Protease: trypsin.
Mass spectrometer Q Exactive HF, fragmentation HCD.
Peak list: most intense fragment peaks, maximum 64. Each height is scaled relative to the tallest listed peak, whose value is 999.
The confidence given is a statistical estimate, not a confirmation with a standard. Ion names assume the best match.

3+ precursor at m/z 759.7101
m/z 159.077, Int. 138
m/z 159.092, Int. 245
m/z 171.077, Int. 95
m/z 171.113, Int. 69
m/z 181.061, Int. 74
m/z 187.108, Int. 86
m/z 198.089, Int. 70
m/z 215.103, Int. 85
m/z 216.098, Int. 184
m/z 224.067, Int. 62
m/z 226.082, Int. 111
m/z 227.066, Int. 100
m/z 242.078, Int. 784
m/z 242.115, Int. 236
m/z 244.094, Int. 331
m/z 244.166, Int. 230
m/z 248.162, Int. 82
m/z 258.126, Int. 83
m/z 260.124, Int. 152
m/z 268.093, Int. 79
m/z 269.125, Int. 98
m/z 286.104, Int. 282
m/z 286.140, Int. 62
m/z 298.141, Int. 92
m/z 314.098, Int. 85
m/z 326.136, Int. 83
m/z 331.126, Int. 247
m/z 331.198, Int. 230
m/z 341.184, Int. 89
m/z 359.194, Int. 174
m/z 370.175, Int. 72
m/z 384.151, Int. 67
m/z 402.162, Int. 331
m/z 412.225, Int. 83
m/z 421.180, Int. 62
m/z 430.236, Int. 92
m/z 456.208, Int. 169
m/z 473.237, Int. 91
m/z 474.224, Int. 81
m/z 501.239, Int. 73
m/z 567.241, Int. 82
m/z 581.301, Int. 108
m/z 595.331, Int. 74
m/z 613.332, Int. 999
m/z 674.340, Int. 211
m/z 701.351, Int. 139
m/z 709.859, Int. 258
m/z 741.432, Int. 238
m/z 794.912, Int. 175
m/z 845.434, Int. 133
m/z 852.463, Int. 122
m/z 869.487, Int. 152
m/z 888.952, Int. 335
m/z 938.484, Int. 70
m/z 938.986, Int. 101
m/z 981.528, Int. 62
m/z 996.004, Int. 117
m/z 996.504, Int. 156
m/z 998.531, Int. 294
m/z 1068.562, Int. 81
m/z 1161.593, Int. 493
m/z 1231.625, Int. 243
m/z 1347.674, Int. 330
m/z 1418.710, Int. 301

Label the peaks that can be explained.
244.17 [y2 +PK] | 331.20 [y3 +S] | 613.33 [y6 +PGQ] | 741.43 [y7 +K] | 869.49 [y8 +Q] | 998.53 [y9 +Q[+0.9840]] | 1161.59 [y10 +Y] | 581.30 [y10 2+] | 1347.67 [y11 +W] | 674.34 [y11 2+] | 1418.71 [y12 +A] | 709.86 [y12 2+] | 794.91 [y14 2+ +AV] | 845.43 [y15 2+ +T] | 888.95 [y16 2+ +S] | 938.48 [y17 2+ +V] | 996.00 [y18 2+ +D] | 159.08 [b2 +AS] | 402.16 [b4 +QD] | 852.46 [y8-NH3] | 701.35 [y12-NH3 2+] | 269.13 [b3-H2O] | 384.15 [b4-H2O] | 171.11 [internal AV] | 187.11 [internal VS] | 198.09 [internal SQ-H2O] | 215.10 [internal DV] | 216.10 [internal SQ] | 242.12 [internal STA-H2O] | 244.09 [internal QD] | 258.13 [internal AW] | 260.12 [internal STA] | 331.13 [internal SQD] | 359.19 [internal VSTA] | 370.18 [internal PGQS] | 159.09 [immonium W] | 938.99 [y17 2+ 13C] | 996.50 [y18 2+ 13C]

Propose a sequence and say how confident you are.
{"ASQDVSTAVAWYQ[+0.9840]QKPGQSPK": 0.98}

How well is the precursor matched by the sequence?
Against the calculated m/z of 759.7097, the error is +0.5 ppm.

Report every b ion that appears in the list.
b2 and b4.

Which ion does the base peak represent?
The peak at m/z 613.332 belongs to y6, i.e. the last 6 residues (PGQSPK), charge 1+.